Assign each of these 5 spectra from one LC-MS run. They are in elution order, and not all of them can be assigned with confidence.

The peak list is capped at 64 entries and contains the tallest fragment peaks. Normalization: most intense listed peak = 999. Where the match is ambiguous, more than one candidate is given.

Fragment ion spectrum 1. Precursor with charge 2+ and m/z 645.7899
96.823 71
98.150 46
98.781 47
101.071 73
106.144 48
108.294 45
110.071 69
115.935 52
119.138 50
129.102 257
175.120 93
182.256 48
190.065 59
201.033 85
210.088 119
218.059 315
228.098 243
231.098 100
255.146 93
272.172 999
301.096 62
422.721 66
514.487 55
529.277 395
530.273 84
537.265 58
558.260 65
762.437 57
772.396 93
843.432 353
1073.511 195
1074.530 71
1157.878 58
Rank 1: GC[Carbamidomethyl]TEAKDQEPR (prob. 0.99)
Peak labels:
101.071	immonium Q
175.120	y1
190.065	a2
218.059	b2
231.098	internal TE
255.146	y2-17
272.172	y2
301.096	b3-18
529.277	y4
537.265	y9^2
772.396	y6
843.432	y7
1073.511	y9

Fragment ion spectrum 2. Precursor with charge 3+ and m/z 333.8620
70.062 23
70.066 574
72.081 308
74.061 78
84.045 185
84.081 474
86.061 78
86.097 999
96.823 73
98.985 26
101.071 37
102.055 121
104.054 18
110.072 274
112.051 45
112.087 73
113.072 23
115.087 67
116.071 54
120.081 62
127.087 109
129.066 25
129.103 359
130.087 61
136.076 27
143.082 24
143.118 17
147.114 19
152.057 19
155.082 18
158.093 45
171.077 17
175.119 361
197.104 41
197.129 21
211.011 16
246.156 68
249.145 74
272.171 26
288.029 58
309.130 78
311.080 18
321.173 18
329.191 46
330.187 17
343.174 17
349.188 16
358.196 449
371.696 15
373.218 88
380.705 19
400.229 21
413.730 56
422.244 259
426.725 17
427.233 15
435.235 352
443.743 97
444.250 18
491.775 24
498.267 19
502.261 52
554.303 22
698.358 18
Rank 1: no confident match

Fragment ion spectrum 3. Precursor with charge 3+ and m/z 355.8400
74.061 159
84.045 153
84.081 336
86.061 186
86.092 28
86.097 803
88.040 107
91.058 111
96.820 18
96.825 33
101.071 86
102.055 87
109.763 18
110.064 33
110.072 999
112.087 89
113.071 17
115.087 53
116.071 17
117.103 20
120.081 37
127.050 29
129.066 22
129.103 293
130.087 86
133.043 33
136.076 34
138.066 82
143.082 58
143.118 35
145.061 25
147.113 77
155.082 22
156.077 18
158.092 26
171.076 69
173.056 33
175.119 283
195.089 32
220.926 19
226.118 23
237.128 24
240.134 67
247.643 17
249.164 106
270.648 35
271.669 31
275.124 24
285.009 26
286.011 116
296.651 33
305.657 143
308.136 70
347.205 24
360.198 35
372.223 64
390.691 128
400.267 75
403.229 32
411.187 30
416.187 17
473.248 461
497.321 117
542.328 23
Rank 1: not identified

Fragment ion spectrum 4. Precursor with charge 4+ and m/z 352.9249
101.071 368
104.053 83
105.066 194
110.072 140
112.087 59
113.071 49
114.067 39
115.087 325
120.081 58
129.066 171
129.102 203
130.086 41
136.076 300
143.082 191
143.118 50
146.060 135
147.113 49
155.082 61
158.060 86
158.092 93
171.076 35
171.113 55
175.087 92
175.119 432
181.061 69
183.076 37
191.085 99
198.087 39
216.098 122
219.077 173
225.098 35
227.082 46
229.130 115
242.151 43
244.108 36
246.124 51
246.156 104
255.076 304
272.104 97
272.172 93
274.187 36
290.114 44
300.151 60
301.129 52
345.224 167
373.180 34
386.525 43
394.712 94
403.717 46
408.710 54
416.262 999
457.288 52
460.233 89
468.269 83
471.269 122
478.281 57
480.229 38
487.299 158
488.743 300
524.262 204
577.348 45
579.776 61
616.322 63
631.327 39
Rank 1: GASQAGMTGYGRPR (prob. 0.90)
Peak labels:
101.071	a2
104.053	immonium M
112.087	immonium R-17
129.066	b2
136.076	immonium Y
158.092	y1-17
175.119	y1
198.087	b3-18
216.098	b3
272.172	y2
394.712	y7-18^2
403.717	y7^2
460.233	y8-18^2
468.269	y4-17
488.743	y9-18^2
524.262	y10-18^2
631.327	y5-17

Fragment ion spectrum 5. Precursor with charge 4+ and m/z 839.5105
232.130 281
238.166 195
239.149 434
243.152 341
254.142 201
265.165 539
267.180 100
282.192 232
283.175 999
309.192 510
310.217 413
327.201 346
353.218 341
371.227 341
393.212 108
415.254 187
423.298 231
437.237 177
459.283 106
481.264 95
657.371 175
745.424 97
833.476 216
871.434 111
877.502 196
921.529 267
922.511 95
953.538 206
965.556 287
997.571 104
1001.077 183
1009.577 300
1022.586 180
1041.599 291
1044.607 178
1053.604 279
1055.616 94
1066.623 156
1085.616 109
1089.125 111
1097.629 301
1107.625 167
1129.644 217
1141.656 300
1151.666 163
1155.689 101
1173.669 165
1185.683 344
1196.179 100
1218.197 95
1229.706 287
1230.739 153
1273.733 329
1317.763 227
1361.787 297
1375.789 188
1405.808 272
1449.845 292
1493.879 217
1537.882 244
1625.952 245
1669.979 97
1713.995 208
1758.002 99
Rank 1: no reliable match

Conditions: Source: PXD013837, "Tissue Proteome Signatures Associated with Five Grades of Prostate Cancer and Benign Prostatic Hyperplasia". The material is from Homo sapiens. Recorded for this sample: material: prostate tissue; clinical group: benign prostatic hyperplasia. Digestion was done with trypsin. Spectra from Q Exactive, fragmentation method HCD.